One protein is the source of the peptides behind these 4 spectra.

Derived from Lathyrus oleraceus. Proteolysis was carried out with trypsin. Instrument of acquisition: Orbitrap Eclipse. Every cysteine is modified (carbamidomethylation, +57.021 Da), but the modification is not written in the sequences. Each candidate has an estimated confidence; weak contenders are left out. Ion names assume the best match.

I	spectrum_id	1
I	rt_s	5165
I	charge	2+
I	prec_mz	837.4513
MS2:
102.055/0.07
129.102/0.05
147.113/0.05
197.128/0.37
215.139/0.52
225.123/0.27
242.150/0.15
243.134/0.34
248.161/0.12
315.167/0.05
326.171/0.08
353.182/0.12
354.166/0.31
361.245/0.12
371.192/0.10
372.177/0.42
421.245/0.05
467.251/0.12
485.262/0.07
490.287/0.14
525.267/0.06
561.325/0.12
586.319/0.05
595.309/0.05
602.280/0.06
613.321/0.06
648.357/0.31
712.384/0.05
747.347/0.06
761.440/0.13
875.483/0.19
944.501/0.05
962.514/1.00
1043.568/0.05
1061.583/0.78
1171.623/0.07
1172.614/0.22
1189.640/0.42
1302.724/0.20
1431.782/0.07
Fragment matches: y1 (147.11); y2 (248.16); y3 (361.25); y4 (490.29); y5 (561.33); y6 (648.36); y7 (761.44); y8 (875.48); y9 (962.51); y10 (1061.58); y11 (1189.64); y12 (1302.72); y13 (1431.78); b2 (243.13); b3 (372.18); b4 (485.26); b5 (613.32); b6 (712.38); y1-H2O (129.10); y9-H2O (944.50); y10-H2O (1043.57); y11-H2O (1171.62); y11-NH3 (1172.61); y11-H2O++ (586.32); b2-H2O (225.12); b3-H2O (354.17); b4-H2O (467.25); b5-H2O (595.31); a1 (102.06); a2 (215.14); LQ internal (242.15); QVS internal (315.17); ELQ-H2O internal (353.18); ELQ internal (371.19)
Possible identities:
#1 ELELQVSNLSAELTK	99%

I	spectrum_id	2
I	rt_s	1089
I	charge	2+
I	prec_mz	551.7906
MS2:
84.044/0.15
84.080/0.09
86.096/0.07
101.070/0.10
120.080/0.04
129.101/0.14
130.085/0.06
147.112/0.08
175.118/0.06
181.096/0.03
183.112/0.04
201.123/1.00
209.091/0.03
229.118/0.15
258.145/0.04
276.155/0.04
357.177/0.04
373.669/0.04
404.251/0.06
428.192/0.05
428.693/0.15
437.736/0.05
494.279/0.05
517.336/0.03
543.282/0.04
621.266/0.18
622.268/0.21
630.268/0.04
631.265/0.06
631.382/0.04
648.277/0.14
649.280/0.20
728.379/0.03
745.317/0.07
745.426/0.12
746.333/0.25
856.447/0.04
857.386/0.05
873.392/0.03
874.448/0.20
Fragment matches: y1 (147.11); y2 (276.16); y3 (404.25); y4 (517.34); y5 (631.38); y6 (745.43); y7 (874.45); y7++ (437.74); y8++ (494.28); b2 (229.12); y1-H2O (129.10); y1-NH3 (130.09); y2-H2O (258.15); y7-H2O (856.45); a2 (201.12); precursor-NH3++ (543.28); LEN internal (357.18); E-H2O immonium (84.04); K-NH3 immonium (84.08); L/I immonium (86.10)
Possible identities:
#1 DLENNLKEK	99%

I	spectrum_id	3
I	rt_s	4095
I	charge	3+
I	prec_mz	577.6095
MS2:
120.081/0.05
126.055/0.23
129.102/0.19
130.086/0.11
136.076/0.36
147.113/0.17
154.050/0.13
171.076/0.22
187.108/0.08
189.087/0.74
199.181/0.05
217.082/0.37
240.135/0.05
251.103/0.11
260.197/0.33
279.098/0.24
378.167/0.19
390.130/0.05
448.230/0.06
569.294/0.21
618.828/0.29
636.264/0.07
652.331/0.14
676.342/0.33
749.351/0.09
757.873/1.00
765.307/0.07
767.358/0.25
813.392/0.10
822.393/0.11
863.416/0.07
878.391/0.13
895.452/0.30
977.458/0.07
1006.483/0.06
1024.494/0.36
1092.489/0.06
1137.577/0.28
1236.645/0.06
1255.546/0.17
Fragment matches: y1 (147.11); y2 (260.20); y5 (652.33); y6 (767.36); y7 (895.45); y7++ (448.23); y8 (1024.49); y9 (1137.58); y9++ (569.29); y10 (1236.65); y10++ (618.83); y11++ (676.34); y12++ (757.87); y13++ (822.39); b2 (217.08); y1-H2O (129.10); y1-NH3 (130.09); y6-H2O (749.35); y8-H2O (1006.48); y13-H2O++ (813.39); a2 (189.09); YD-CO internal (251.10); YD internal (279.10); YDV internal (378.17); Y immonium (136.08)
Possible identities:
#1 SEYDVLEKDYNDLK	99%

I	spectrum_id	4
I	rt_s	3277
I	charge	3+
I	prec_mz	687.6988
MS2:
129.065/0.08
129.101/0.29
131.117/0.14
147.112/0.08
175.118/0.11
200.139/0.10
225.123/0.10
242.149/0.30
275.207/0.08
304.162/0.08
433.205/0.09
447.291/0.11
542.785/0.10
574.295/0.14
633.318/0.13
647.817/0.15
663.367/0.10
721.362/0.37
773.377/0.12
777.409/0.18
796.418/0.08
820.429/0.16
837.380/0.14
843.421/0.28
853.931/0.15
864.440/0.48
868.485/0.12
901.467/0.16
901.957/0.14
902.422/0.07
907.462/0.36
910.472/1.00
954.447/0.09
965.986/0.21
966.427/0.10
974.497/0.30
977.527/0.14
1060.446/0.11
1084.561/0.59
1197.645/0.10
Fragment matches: y1 (147.11); y2 (275.21); y4 (447.29); y6 (663.37); y7 (777.41); y8 (864.44); y9 (977.53); y14++ (796.42); y15++ (853.93); y16++ (910.47); y17++ (974.50); b2 (242.15); b7 (868.49); b9 (1084.56); b9++ (542.79); b10 (1197.65); y1-H2O (129.10); y16-H2O++ (901.47); y16-NH3++ (901.96); y17-NH3++ (965.99); b2-NH3 (225.12); AK internal (200.14)
Possible identities:
#1 LQIDRLETDLSNTDTAKK	99%

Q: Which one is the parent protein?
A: MAR-binding filament-like protein 1-1 (KIW84_074473, A0A9D4ZZZ5, Pisum sativum).

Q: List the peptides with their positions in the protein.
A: LQIDRLETDLSNTDTAKK (330-347), DLENNLKEK (348-356), SEYDVLEKDYNDLK (456-469), ELELQVSNLSAELTK (569-583).

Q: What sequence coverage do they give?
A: 7% (56 of 829 residues).